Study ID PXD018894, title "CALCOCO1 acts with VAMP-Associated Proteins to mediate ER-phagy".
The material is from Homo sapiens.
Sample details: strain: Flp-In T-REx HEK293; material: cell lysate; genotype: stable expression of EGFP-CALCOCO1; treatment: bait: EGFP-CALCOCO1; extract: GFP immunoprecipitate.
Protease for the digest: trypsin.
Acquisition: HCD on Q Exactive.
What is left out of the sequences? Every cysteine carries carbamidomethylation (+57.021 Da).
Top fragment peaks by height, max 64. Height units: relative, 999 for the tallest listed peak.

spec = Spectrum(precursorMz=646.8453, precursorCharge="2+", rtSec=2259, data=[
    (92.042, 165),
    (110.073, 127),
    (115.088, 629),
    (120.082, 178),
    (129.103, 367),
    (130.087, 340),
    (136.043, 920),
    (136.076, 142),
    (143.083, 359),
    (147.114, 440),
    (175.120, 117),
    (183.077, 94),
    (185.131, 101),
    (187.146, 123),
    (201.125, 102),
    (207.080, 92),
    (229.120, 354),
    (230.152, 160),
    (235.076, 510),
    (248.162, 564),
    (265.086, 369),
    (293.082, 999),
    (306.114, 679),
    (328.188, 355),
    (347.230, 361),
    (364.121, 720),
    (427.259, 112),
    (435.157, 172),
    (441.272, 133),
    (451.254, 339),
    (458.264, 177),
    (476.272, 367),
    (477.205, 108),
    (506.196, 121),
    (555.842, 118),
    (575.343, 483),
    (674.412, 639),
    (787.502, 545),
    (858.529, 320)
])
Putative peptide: AAM[Dioxidation]EALVVEVTK
Match confidence: 90%
Modifications: dioxidation on M3
Precursor error: +5.2 ppm
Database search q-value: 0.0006
Protein: ATP-dependent RNA helicase A (DHX9, Q08211)
Location: 1105-1116
Organism: Homo sapiens
Residues the ladder does not order: none
Interpreted peaks: a2 = 115.088, y1-18 = 129.103, y1-17 = 130.087, b2 = 143.083, y1 = 147.114, AL internal = 185.131, VT internal = 201.125, AM[Dioxidation]-28 internal = 207.080, VE internal = 229.120, y2-18 = 230.152, AM[Dioxidation] internal = 235.076, y2 = 248.162, M[Dioxidation]E-28 internal = 265.086, M[Dioxidation]E internal = 293.082, b3 = 306.114, VVE internal = 328.188, y3 = 347.230, AM[Dioxidation]E internal = 364.121, VVEV internal = 427.259, b4 = 435.157, LVVE internal = 441.272, y4-18 = 458.264, y4 = 476.272, M[Dioxidation]EAL internal = 477.205, b5 = 506.196, y5 = 575.343, y6 = 674.412, y7 = 787.502, y8 = 858.529